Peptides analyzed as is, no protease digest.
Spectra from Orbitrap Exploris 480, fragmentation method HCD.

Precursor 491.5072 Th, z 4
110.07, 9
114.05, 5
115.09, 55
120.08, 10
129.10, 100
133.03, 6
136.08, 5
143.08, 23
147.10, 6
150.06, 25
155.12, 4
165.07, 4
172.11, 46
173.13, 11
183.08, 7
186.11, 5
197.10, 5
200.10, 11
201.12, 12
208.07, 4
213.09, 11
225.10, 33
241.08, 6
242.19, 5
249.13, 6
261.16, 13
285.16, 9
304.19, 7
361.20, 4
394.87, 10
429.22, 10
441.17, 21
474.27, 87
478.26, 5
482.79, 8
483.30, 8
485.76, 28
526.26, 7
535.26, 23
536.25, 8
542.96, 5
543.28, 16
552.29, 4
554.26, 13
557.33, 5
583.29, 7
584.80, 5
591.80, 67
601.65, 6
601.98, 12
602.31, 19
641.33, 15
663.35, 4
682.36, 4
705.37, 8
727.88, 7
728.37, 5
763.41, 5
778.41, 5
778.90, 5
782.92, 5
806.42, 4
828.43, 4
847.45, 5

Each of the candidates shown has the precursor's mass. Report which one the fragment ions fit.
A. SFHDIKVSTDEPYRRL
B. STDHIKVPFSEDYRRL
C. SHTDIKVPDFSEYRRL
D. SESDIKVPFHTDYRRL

Candidate C.

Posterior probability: 0.99
What each peak is: 304.19: y4(2+); 485.76: y7(2+); 543.28: y8(2+); 591.80: y9(2+); 394.87: y9(3+); 641.33: y10(2+); 705.37: y11(2+); 225.10: b2; 441.17: b4; 554.26: b5; 682.36: b6; 806.42: y6-17; 583.29: y9-17(2+); 536.25: b5-18; 763.41: b7-18; 197.10: a2; 110.07: Imm-H; 120.08: Imm-F; 136.08: Imm-Y